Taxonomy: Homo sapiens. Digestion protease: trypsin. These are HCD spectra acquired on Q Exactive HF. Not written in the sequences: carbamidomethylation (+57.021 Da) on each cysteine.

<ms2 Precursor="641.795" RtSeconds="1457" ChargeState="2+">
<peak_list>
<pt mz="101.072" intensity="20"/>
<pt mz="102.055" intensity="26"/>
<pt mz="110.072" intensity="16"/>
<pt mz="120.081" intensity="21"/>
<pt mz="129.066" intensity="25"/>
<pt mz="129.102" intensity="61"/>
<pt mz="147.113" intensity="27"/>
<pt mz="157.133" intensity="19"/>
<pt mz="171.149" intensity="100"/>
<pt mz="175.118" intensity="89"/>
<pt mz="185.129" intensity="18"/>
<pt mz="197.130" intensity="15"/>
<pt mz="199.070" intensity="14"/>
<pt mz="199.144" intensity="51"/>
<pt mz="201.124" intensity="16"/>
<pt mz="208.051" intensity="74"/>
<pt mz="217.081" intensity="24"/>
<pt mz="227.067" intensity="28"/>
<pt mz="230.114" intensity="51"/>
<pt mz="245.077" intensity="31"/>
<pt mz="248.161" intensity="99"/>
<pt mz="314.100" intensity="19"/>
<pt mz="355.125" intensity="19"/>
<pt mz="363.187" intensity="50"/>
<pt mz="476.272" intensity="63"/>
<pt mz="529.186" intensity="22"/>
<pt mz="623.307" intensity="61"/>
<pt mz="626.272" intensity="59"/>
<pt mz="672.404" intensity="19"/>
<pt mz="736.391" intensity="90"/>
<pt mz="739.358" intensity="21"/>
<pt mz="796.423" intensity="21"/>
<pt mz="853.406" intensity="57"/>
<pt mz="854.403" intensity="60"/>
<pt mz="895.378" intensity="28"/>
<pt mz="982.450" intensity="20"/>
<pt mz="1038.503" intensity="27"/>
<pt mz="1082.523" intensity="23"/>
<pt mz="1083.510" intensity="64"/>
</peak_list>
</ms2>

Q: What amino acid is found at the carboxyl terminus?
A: K = lysine.

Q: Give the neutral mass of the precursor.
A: 1281.575 Da, calculated as (m/z − 1.00728) × 2.

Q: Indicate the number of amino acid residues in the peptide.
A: The peptide has 11 residues.

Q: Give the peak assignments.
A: y1 +K = 147.113; y2 +T = 248.161; y3 +D = 363.187; y4 +L = 476.272; y5 +M[Oxidation] = 623.307; y6 +L = 736.391; b2 +ED = 245.077; y1-H2O = 129.102; b2-H2O = 227.067; b3-H2O = 314.100; b5-H2O = 529.186; a1 = 102.055; a2 = 217.081; imm(Q) = 101.072

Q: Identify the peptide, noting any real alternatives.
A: EDSSQLM[Oxidation]LDTK [99%]